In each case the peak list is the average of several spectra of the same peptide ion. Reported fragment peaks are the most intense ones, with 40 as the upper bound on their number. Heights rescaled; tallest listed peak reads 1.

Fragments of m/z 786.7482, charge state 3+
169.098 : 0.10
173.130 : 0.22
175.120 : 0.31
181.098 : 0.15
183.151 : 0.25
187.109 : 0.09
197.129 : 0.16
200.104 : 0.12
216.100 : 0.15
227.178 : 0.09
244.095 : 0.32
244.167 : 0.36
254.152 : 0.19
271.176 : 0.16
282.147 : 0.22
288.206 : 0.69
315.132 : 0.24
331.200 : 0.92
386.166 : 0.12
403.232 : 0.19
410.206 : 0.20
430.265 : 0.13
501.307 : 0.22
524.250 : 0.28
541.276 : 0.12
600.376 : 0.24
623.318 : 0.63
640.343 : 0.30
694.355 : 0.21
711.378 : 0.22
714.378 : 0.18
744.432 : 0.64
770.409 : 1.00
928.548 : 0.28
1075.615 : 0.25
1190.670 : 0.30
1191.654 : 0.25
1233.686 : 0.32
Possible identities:
- (+58.01)-QLQNVAAQDVSAFSQIVAVSPK (0.90)
Calculated monoisotopic mass: 2357.2227 Da | Matched intensity: 43% | Cleavages seen: 8 of 21 | Protein match: HTH-type transcriptional regulatory protein TyrR (tyrR, P07604) | Location: 191-212 | Order not shown by the fragments: Q1-V10, S11-A12, S14-I16, P21-K22
Explained peaks:
ion	m/z
y3	331.20
b5-H2O	623.32
y2	244.17
y12	1233.69
b4-H2O	524.25
y9	928.55
y10	1075.62
int AQD	315.13
y6	600.38
y5	501.31
b2-H2O	282.15
b6-H2O	694.36
b3-H2O	410.21
y4	430.27
int AAQD	386.17

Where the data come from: Species sampled: Escherichia coli. Dissociation method: HCD.